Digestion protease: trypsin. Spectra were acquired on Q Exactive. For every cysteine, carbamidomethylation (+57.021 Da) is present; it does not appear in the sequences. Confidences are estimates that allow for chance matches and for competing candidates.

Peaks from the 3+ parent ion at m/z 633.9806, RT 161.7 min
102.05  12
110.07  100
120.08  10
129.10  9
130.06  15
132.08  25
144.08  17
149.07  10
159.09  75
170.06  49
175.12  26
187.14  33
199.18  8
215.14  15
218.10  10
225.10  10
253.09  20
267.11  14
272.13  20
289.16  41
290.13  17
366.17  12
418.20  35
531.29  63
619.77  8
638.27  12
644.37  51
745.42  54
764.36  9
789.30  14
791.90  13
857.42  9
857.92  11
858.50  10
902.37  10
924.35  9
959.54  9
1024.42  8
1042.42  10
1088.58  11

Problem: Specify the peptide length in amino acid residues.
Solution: Residues: 15.

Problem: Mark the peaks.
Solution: y1 +R = 175.12, y2 +N = 289.16, y3 +E = 418.20, y4 +L = 531.29, y5 +L = 644.37, y6 +T = 745.42, y7 +L = 858.50, y8 +T = 959.54, y9 +E = 1088.58, y13++ = 791.90, y14++ +M = 857.42, b8 = 1042.42, y2-NH3 = 272.13, b8-H2O = 1024.42, b10-H2O++ = 619.77, a2 = 290.13, internal-TL-CO = 187.14, internal-TL = 215.14, internal-DH-CO = 225.10, internal-DH = 253.09, internal-HE = 267.11, internal-LDH = 366.17, Imm-E = 102.05, Imm-H = 110.07, Imm-W = 159.09, y14++ iso1 = 857.92

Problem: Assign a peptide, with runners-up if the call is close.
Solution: WMLDHEETLTLLENR (99%)

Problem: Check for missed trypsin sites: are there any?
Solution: None were missed.

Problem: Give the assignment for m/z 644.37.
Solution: m/z 644.37: y5, the last 5 residues (LLENR), charge 1+.

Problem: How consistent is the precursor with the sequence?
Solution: Error +0.2 ppm vs. calculated m/z 633.9805.

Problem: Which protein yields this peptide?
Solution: NADH dehydrogenase [ubiquinone] 1 alpha subcomplex subunit 12 (Bm7199, A0A0J9XPV1), residues 108 to 122.